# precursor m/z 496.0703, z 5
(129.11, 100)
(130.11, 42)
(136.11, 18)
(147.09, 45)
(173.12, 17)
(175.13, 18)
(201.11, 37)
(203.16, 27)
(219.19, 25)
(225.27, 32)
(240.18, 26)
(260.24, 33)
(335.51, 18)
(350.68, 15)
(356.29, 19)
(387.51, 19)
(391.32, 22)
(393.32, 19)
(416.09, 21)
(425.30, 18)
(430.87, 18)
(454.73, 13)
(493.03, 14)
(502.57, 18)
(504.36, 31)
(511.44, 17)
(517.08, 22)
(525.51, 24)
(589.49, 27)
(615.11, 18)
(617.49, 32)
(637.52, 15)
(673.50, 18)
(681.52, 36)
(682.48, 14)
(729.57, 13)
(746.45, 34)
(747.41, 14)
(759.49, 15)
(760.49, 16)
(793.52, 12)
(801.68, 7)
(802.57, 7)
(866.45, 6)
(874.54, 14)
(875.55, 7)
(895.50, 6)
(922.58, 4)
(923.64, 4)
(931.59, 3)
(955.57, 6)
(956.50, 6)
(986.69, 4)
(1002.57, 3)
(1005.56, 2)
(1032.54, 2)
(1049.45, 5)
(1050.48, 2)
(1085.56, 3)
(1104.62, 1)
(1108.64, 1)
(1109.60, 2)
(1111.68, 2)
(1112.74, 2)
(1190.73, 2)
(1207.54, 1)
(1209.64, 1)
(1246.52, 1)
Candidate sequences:
1) KEVHDSESHQLALQKEILMLK: very high, 99%
Mods: none
Formula: C108H182N30O34S
Monoisotopic mass: 2475.3155 Da
Mass error: -0.2 ppm
Bond coverage: 12 of 20
Source protein: Serine/threonine-protein kinase MRCK beta (CDC42BPB, Q9Y5S2)
Location: 717-737
Protein's organism: Homo sapiens
Residues the ladder does not order: K1-H9
Identified fragments: 129.11 (y1-H2O); 147.09 (y1); 681.52 (b12++); 746.45 (y6); 260.24 (y2); 617.49 (y5); 504.36 (y4); 589.49 (b10++); 240.18 (b2-H2O); 525.51 (b9++); 391.32 (y3); 393.32 (b10+++); 430.87 (b11+++); 747.41 (y6 isotope); 874.54 (y7); 454.73 (b12+++); 875.55 (y7 isotope); 895.50 (b8-NH3); 1049.45 (b9); 1002.57 (y8); 1050.48 (b9 isotope)

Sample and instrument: The specimen is from Homo sapiens. GFP-Trap pull-down from transfected HEK cell lysates, on-bead trypsin/LysC digestion, C18 StageTip desalting; nanoLC C18 50 cm, 100 min gradient, Orbitrap Fusion with HCD and ion-trap MS/MS; Sequest HT/Proteome Discoverer search results (.msf). The protein sample was treated with trypsin for digestion. Data were collected with HCD fragmentation on Orbitrap Fusion. The fragment scans are low resolution (about ±0.5 m/z).